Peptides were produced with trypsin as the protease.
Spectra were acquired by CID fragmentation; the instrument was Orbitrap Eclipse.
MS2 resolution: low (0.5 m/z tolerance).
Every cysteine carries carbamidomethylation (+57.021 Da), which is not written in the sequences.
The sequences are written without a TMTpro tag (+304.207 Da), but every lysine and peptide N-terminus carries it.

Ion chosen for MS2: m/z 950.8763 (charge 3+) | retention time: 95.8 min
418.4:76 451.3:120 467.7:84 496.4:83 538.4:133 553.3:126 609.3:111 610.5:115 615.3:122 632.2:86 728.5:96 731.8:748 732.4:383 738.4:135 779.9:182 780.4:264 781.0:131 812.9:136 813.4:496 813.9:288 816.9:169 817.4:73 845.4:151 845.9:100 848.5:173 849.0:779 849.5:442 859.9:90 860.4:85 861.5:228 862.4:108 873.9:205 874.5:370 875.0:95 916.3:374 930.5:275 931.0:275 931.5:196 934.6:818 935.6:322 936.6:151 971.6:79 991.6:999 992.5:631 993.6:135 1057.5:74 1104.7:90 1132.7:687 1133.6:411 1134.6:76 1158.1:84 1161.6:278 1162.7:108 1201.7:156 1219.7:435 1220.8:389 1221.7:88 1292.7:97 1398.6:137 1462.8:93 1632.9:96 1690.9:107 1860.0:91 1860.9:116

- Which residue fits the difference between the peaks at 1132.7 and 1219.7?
  The two peaks differ by 87.0; this matches serine (S), residue mass 87.0.

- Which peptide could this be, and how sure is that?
  IVSTGVTGLSPEIMGLGPVEASK
Est. probability: 99%
Other possibilities: none found

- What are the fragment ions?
  451.3: y1; 538.4: y2; 609.3: y3; 738.4: y4; 934.6: y6; 467.7: y6++; 991.6: y7; 496.4: y7++; 1161.6: y9; 1292.7: y10; 816.9: y13++; 859.9: y14++; 916.3: y15++; 418.4: b1; 861.5: b6; 1132.7: b9; 1219.7: b10; 610.5: b10++; 780.4: b13++; 845.4: b14++; 874.5: b15++; 1860.0: b16; 931.0: b16++; 1057.5: b19++; 1201.7: b10-H2O; 1104.7: y8 or a9; 862.4: b6 M+1; 935.6: y6 M+1; 992.5: y7 M+1; 1133.6: b9 M+1; 1162.7: y9 M+1; 1220.8: b10 M+1; 1860.9: b16 M+1

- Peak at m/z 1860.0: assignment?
  The ion b16 accounts for m/z 1860.0: the first 16 residues (IVSTGVTGLSPEIMGL), charge 1+.

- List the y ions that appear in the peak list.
  y1, y2, y3, y4, y6, y7, y9, y10, y13, y14 and y15.